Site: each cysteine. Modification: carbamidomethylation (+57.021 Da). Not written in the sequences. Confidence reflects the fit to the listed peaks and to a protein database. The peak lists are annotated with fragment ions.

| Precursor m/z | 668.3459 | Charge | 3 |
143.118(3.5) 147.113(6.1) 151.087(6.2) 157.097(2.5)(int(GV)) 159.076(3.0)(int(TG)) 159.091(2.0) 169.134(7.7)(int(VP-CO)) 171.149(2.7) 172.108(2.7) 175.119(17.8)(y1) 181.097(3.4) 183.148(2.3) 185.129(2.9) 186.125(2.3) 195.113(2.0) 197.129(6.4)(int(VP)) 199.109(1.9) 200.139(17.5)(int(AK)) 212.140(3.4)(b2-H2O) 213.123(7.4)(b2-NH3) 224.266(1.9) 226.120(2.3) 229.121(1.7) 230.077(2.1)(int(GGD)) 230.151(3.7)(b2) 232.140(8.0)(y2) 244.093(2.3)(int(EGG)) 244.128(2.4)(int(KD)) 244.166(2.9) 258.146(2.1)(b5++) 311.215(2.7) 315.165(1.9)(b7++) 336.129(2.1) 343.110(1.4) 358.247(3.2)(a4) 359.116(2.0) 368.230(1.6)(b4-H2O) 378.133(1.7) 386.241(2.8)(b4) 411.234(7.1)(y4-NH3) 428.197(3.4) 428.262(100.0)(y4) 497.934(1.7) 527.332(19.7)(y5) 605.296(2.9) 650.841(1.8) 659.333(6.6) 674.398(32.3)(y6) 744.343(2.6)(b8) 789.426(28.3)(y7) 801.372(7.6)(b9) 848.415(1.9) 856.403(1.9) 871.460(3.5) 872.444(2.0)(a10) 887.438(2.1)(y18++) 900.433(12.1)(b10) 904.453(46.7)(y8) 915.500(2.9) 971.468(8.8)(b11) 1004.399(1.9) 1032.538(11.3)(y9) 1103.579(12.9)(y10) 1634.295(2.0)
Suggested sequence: KTGVEGGDGVAKDDFVPVGR
Est. probability: 0.99
PTMs: none
Formula: C86H139N25O30
Mass error: +1.9 ppm
Bond coverage: 15 of 19
Taxon: Sordaria macrospora
Neutral mass: 2002.016 Da
Stretches of unproven order: K1-T2, G3-V4, P17-V18

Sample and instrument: Taxonomy: Sordaria macrospora. Protein cleavage by trypsin. The peptides were measured on Q Exactive HF. The software merged each recognised isotope cluster into one peak at charge 1.